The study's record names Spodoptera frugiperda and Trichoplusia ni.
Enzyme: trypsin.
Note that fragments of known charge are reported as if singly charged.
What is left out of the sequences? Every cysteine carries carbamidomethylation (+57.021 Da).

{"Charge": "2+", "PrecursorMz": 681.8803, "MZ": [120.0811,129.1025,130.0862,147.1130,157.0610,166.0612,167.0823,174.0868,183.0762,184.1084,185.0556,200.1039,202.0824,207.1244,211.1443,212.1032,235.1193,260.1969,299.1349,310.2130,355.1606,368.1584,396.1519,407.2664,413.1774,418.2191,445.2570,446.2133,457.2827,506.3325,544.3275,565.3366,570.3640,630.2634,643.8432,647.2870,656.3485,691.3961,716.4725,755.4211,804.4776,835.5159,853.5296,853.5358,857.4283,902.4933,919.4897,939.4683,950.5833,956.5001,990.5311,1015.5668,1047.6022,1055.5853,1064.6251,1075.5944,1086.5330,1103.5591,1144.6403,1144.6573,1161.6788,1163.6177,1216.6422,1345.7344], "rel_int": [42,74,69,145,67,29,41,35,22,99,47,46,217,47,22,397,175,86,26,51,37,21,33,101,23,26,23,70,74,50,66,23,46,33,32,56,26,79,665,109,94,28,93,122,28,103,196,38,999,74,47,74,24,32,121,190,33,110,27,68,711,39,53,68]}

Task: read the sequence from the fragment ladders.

The precursor, m/z 681.8803 with charge state 2+, has neutral mass 1361.746 Da.

Reading from the C-terminal end, the y series starts at water plus a proton (19.018):
y1 147.1130: +128.0952 = K
y2 260.1969: +113.0839 = L/I
y3 407.2664: +147.0695 = F
y4 506.3325: +99.0661 = V
y6 716.4725: +210.1400 = a gap that could be L/I + P
y7 853.5296: +137.0571 = H
y8 950.5833: +97.0537 = P
y9 1064.6251: +114.0418 = N
y10 1161.6788: +97.0537 = P
The whole peptide (MH+) lies 201.07 above the last y ion, matching a gap that could be N + S

b-ion ladder, read starting at the N-terminus, from a single proton (1.007):
b2 202.0824: +201.0751 = a gap that could be N + S
b3 299.1349: +97.0525 = P
b4 413.1774: +114.0425 = N
b6 647.2870: +234.1096 = a gap that could be A + Y, or F + S, or H + P
b8 857.4283: +210.1413 = a gap that could be L/I + P
b9 956.5001: +99.0718 = V
b10 1103.5591: +147.0590 = F
b11 1216.6422: +113.0831 = L/I
Final b -> MH+ less water: 128.10 = K

Putting the steps together: [gap 201.0751]PNPH[gap 210.1413]VFLK. This is not a full sequence. Read L as L or I.

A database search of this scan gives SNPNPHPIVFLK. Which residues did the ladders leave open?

201.0751 = SN (calculated 201.075)
210.1413 = PI (calculated 210.137)
The peptide's calculated mass is 1361.746 Da.

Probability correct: 0.99
Fragment matches: Imm-F at 120.0811; y1-H2O at 129.1025; y1-NH3 at 130.0862; y1 at 147.1130; a2 at 174.0868; int. NP-CO at 184.1084; b2-NH3 at 185.0556; b2 at 202.0824; int. PH-CO at 207.1244; int. PI at 211.1443; int. NP at 212.1032; int. PH at 235.1193; y2 at 260.1969; b3 at 299.1349; int. PIV at 310.2130; b4-NH3 at 396.1519; y3 at 407.2664; b4 at 413.1774; int. PHPI at 445.2570; int. PNPH at 446.2133; int. PIVF at 457.2827; y4 at 506.3325; int. PHPIV at 544.3275; int. PIVFL at 570.3640; b6-NH3 at 630.2634; b6 at 647.2870; int. PNPHPI at 656.3485; int. PHPIVF at 691.3961; y6 at 716.4725; y7 at 853.5296; b8 at 857.4283; b9-NH3 at 939.4683; y8 at 950.5833; b9 at 956.5001; y9-NH3 at 1047.6022; y9 at 1064.6251; b10-NH3 at 1086.5330; b10 at 1103.5591; y10-NH3 at 1144.6573; y10 at 1161.6788; b11 at 1216.6422